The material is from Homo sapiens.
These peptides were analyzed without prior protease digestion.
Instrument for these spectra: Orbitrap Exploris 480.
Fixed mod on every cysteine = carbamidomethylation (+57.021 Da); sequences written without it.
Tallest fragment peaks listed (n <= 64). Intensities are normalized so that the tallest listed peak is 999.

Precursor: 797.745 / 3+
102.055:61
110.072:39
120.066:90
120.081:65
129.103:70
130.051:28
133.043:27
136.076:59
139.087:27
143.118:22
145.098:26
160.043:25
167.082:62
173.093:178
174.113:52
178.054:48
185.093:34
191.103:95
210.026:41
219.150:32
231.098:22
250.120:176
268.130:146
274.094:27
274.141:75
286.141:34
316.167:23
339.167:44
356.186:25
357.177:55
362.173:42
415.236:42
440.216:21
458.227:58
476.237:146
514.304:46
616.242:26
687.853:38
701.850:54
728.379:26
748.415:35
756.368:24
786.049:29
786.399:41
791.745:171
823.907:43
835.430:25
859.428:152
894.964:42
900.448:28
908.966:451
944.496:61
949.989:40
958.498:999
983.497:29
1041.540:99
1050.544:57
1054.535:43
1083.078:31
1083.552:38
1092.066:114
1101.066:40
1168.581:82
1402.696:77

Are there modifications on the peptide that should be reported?
No modification to report.

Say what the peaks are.
y1 at 120.07 | y2 at 191.10 | y5 at 476.24 | b3 at 362.17 | b7 at 756.37 | b9 at 983.50 | b10 at 1054.54 | b11 at 1168.58 | b13 at 1402.70 | b13(2+) at 701.85 | b15(2+) at 823.91 | b16(2+) at 859.43 | b17(2+) at 908.97 | b18(2+) at 958.50 | b20(2+) at 1050.54 | b21(2+) at 1101.07 | y1-18 at 102.06 | y2-18 at 173.09 | y3-18 at 274.14 | y5-18 at 458.23 | b17-17(2+) at 900.45 | b18-17(2+) at 949.99 | b20-18(2+) at 1041.54 | b21-18(2+) at 1092.07 | a2 at 219.15 | a7 at 728.38 | prec-18(3+) at 791.75 | int PS-18 at 167.08 | int PS at 185.09 | int PST-18 at 268.13 | int PST at 286.14 | int PFA at 316.17 | int PSTA at 357.18 | int PFAV at 415.24 | int PFAVV at 514.30 | imm H at 110.07 | imm F at 120.08

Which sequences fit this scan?
FVDLSGHNLANPHPFAVVPSTAT
Match confidence: 0.99

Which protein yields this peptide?
Calsyntenin-1 (CLSTN1, O94985), residues 839 to 861.